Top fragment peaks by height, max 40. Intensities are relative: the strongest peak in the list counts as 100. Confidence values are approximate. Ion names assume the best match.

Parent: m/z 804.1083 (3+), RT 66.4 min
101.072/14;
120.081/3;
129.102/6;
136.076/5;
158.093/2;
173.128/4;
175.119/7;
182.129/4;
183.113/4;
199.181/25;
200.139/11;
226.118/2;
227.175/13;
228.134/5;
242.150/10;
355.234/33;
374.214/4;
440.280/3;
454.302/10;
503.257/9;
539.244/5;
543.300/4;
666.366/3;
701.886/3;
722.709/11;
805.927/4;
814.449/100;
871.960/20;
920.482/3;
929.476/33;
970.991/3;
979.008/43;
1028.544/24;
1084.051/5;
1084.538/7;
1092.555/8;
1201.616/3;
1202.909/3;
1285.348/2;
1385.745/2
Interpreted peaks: y1+ at 175.119, y3+ at 374.214, y4+ at 503.257, y14++ at 814.449, y15++ at 871.960, y16++ at 929.476, y17++ at 979.008, y18++ at 1028.544, b2+ at 227.175, b3+ at 355.234, b4+ at 454.302, y1-NH3+ at 158.093, y12-NH3+ at 1385.745, y19-NH3++ at 1084.051, a2+ at 199.181, QV-CO internal at 200.139, PQ internal at 226.118, QV internal at 228.134, LQ internal at 242.150, imm. Q at 101.072, imm. F at 120.081
Candidate peptides:
* LLQVVDDPQALAIFLRDEQAR: secure
Modified residues: none; Molecular formula: C107H176N30O33; Calculated mass: 2409.3016 Da; Precursor mass error: +0.6 ppm; Share of listed intensity explained: 82%; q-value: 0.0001; Source protein: Glutamate-rich WD repeat-containing protein 1 (Grwd1, Q810D6); Measured neutral mass: 2409.303 Da

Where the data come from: The sample was prepared from Mus musculus. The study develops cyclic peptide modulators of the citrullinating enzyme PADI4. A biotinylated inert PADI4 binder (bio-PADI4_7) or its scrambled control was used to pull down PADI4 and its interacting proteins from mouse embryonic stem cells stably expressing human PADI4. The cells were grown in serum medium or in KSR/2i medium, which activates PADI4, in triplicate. Streptavidin pull-down with biotinylated peptides, short SDS-PAGE run, in-gel reduction/alkylation and trypsin digestion; nanoLC C18 60 min gradient, Q Exactive Plus DDA top20; Proteome Discoverer label-free quantification. Sample details: strain: E14 mouse embryonic stem cells; material: cell lysate; genotype: stable expression of human PADI4; extract: cyclic peptide pull-down. The proteins were cleaved with trypsin. Fragmented using HCD.